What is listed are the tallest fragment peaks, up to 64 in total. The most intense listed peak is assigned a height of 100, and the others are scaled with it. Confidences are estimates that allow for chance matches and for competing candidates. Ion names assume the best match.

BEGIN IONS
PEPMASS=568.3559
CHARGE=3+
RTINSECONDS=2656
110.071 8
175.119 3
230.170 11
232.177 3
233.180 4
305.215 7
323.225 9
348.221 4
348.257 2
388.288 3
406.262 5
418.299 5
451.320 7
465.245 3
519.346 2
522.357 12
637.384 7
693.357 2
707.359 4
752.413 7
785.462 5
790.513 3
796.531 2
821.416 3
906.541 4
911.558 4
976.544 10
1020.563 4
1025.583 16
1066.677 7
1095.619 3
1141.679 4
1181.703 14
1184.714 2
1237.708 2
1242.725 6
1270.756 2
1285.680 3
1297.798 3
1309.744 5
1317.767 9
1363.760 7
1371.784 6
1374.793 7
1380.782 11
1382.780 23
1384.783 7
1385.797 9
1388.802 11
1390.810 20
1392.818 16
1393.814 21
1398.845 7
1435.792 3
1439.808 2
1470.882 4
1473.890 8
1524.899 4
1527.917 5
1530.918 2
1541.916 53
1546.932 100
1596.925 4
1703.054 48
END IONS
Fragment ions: intact tag 305.215; b1 406.262; y1 451.320; b2 519.346; y2 522.357; y3 637.384; y4 752.413; b4 1066.677; b5 1181.703; y5 1184.714; y6 1297.798; parent 1703.054
Interpretation: [+304.2071]-TLK[+304.2071]DDAK[+304.2071]
Assignment confidence: probable, 90%
Modified residues: a TMTpro tag on the N-terminus, a TMTpro tag on K3 and a TMTpro tag on K7 | Formula: C57[13C]21H134N12[15N]6O22 | Monoisotopic mass: 1702.0447 Da | Precursor error: +0.7 ppm | Share of listed intensity explained: 20% | Organism: Rattus norvegicus | Precursor neutral mass: 1702.046 Da | Order not fixed by the main ion series: none

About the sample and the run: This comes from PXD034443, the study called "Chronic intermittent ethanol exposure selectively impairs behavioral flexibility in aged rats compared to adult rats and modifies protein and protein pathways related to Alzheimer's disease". The specimen is from Rattus norvegicus. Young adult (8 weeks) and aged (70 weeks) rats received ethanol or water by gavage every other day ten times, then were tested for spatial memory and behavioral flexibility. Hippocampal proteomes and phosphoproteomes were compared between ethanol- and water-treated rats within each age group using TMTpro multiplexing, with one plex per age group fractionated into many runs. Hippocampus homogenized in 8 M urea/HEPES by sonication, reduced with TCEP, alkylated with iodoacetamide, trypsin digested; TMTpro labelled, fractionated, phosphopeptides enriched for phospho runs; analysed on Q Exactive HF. Conditions of this sample: material: hippocampus; time: young adult (8 weeks old at start); tmt mix: ethanol gavage and water gavage rats; fraction: 8. Enzyme: trypsin. These spectra were measured on Q Exactive HF.